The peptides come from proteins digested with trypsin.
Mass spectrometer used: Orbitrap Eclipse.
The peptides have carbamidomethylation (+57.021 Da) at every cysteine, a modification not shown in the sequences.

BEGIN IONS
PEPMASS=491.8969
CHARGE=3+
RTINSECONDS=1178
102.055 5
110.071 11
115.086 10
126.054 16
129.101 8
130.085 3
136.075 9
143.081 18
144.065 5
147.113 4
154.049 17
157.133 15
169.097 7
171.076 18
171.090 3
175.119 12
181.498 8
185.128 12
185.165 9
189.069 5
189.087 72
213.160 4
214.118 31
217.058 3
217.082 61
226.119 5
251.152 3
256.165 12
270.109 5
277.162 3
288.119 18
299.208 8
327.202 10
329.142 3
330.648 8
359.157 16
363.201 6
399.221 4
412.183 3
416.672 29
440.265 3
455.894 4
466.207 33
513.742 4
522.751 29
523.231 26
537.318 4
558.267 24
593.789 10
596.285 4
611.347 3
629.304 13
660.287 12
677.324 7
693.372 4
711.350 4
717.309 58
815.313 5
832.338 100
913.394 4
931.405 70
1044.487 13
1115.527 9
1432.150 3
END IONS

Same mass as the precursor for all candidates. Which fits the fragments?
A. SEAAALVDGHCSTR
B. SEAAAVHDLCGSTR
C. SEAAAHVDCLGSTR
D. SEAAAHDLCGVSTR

A, namely SEAAALVDGHCSTR.

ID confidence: near certain
Ion assignments:
175.119 y1
363.201 y3
523.231 y4
660.287 y5
330.648 y5(2+)
717.309 y6
832.338 y7
416.672 y7(2+)
931.405 y8
466.207 y8(2+)
1044.487 y9
522.751 y9(2+)
1115.527 y10
558.267 y10(2+)
593.789 y11(2+)
629.304 y12(2+)
217.082 b2
288.119 b3
359.157 b4
815.313 y7-NH3
913.394 y8-H2O
513.742 y9-H2O(2+)
270.109 b3-H2O
412.183 b5-H2O
189.087 a2
115.086 internal AA-CO
143.081 internal AA
157.133 internal AL-CO
185.128 internal AL
185.165 internal LV-CO
213.160 internal LV
214.118 internal AAA
256.165 internal AAL
327.202 internal AAAL
399.221 internal ALVD
102.055 imm. E
110.071 imm. H